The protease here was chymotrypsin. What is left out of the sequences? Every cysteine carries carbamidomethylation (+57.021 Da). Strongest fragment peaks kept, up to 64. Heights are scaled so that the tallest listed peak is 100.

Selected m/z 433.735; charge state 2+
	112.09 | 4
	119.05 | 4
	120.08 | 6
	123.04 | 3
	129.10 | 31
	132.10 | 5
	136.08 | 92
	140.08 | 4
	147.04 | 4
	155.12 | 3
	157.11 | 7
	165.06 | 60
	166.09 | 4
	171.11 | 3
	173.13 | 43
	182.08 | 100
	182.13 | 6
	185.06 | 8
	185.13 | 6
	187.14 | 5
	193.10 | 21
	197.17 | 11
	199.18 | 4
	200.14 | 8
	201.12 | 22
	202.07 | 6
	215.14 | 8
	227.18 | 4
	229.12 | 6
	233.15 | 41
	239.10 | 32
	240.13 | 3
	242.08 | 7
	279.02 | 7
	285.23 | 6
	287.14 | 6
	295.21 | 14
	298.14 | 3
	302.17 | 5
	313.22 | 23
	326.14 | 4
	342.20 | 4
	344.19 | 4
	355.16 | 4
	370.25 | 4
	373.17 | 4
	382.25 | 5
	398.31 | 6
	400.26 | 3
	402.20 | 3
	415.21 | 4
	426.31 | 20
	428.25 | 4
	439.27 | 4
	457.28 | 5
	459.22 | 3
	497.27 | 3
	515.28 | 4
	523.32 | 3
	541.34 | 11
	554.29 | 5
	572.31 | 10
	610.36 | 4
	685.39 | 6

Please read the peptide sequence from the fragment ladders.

The 2+ precursor ion, m/z 433.735, has neutral mass 865.455 Da.

The y-ion series, read from the C-terminus, with a start of 19.018 (water plus a proton):
y1 182.08: +163.06 = Y
y2 239.10: +57.02 = G
y3 326.14: +87.04 = S
Difference between MH+ and the last y ion: 540.32 = an unassigned stretch

Reading from the N-terminal end, the b series starts at a proton (1.007):
b2 200.14: +199.13 = a gap consistent with A + K
b3 313.22: +113.08 = L/I
b4 426.31: +113.09 = L/I
b5 541.34: +115.03 = D
b7 685.39: +144.05 = a gap consistent with G + S
Spacing between the final b ion and MH+ minus water: 163.06 = Y

These singly charged ions give only part of the sequence: [199.13 Da]LLDSGY. Read L as L or I.

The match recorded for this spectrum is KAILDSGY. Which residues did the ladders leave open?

199.13: KA, 199.132 by calculation
Peptide mass: 865.455 Da (calculated).

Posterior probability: 99%
Ions assigned: 182.08 (y1) | 136.08 (Y immonium) | 239.10 (y2) | 313.22 (b3) | 201.12 (int. LD-CO) | 426.31 (b4) | 295.21 (b3-H2O) | 541.34 (b5) | 200.14 (b2) | 229.12 (int. LD) | 685.39 (b7) | 398.31 (a4) | 182.13 (b2-H2O) | 185.13 (int. AI) | 285.23 (a3) | 373.17 (int. LDSG) | 326.14 (y3) | 610.36 (b6-H2O) | 227.18 (int. IL) | 199.18 (int. IL-CO) | 342.20 (int. ILD) | 523.32 (b5-H2O)